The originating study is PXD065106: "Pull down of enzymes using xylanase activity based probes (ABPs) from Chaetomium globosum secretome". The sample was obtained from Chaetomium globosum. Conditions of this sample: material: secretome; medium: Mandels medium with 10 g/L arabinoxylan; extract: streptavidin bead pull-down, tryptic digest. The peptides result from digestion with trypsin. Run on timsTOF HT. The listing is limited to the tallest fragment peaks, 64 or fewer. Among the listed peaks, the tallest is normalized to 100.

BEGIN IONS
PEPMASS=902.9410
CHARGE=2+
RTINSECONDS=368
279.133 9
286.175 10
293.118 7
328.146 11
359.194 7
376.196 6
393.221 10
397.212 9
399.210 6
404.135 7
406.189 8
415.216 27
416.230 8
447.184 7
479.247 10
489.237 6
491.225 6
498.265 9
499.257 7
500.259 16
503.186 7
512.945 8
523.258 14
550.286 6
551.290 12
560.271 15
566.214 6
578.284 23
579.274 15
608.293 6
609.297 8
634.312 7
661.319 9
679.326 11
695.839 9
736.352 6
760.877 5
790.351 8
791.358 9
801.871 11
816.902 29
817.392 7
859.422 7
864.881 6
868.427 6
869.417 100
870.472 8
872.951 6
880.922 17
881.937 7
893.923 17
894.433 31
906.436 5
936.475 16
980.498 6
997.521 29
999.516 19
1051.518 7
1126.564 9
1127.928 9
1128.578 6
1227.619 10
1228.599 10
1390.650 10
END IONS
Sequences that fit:
1) ATLEYTEKPSYEFAR [0.99]
Modifications: none | Molecular formula: C82H121N19O27 | Mass error: -0.3 ppm | Matched intensity: 55% | Bond coverage: 8 of 14 | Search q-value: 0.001 | From protein: 6-phosphogluconolactonase (CHGG_04629, Q2H0R7) | Location: 205-219 | Taxon: Chaetomium globosum | Neutral mass: 1803.867 Da
What each peak is:
mz,ion
286.175,b3
359.194,TEK internal
376.196,y3-NH3
393.221,y3
397.212,b4-H2O
415.216,b4
499.257,y8(2+)
550.286,a5
560.271,b5-H2O
578.284,b5
661.319,b6-H2O
679.326,b6
695.839,y11(2+)
790.351,b7-H2O
816.902,y13(2+)
869.417,y7
893.923,precursor-H2O(2+)
894.433,precursor-NH3(2+)
936.475,b8
980.498,y8-NH3
997.521,y8
1126.564,y9
1227.619,y10
1390.650,y11